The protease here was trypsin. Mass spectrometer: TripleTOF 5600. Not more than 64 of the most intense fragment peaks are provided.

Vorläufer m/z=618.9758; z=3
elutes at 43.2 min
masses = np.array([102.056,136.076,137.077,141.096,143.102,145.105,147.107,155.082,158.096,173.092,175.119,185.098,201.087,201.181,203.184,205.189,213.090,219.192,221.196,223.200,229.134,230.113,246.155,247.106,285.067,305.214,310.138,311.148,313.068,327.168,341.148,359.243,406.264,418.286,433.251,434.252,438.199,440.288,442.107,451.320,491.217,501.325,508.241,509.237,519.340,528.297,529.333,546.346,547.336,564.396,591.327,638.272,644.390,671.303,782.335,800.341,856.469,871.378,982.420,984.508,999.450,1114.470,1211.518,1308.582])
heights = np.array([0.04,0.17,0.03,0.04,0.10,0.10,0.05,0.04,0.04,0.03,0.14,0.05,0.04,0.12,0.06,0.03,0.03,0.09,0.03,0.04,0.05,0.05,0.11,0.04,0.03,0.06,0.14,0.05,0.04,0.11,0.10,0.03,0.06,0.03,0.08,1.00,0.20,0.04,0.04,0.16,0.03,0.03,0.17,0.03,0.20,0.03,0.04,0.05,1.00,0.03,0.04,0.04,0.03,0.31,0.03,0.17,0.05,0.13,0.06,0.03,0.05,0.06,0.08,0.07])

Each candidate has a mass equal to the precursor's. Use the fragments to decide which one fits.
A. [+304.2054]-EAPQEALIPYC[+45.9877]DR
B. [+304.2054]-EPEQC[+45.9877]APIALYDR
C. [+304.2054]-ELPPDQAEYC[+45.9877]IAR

The answer is C.

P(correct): 0.99
Matched peaks:
mz,ion
102.056,imm E
136.076,imm Y
137.077,imm Y iso1
158.096,y1-NH3
173.092,internal AE-CO
175.119,y1
201.087,internal AE
229.134,y2-NH3
246.155,y2
305.214,cleaved tag
310.138,internal PPD
313.068,internal YC[+45.9877]
341.148,internal PDQ
359.243,y3
406.264,a1
434.252,b1
438.199,internal PPDQ
442.107,internal EYC[+45.9877]
491.217,y4-NH3
508.241,y4
509.237,internal PPDQA
519.340,a2
529.333,b2-H2O
547.336,b2
644.390,b3
671.303,y5
782.335,y6-H2O
800.341,y6
856.469,b5
871.378,y7
982.420,y8-NH3
999.450,y8
1114.470,y9
1211.518,y10
1308.582,y11